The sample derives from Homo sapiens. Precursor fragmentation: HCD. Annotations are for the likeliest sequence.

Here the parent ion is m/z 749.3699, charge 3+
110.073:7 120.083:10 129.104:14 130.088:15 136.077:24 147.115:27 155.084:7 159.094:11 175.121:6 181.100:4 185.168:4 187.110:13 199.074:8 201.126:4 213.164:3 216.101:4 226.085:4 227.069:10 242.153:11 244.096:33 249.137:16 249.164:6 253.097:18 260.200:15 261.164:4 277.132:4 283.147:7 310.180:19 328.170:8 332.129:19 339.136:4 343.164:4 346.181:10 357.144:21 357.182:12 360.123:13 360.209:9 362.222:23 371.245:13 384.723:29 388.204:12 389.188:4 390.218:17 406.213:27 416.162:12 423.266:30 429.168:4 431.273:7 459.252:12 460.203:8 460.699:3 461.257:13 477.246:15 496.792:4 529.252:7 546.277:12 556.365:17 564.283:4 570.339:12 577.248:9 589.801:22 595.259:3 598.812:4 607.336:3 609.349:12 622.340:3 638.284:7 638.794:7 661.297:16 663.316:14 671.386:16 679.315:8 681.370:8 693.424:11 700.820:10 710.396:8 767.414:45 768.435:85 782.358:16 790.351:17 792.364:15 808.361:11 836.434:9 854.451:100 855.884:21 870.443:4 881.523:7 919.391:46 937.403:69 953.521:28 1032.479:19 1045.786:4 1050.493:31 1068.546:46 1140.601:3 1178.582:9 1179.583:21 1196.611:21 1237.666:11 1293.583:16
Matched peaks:
ion	m/z
y1	147.115
y2	260.200
y3	423.266
y4	609.349
y5	710.396
y6	767.414
y7	854.451
y8	953.521
y9	1068.546
y10	1196.611
y10^2	598.812
b10	1178.582
y1-H2O	129.104
y1-NH3	130.088
y7-H2O	836.434
y10-NH3	1179.583
y10-H2O^2	589.801
b11-NH3^2	638.794
internal QDV	343.164
internal IQD	357.182
imm(H)	110.073
imm(Y)	136.077
imm(W)	159.094
Sequence: (+42.01)-HLLASDEEIQDVSGTWYLK [high]
Modified residues: acetylation on the N-terminus
Theoretical neutral mass: 2245.0903 Da
Precursor error: -1.1 ppm
Observed mass: 2245.088 Da
Order not fixed by the main ion series: H1-I9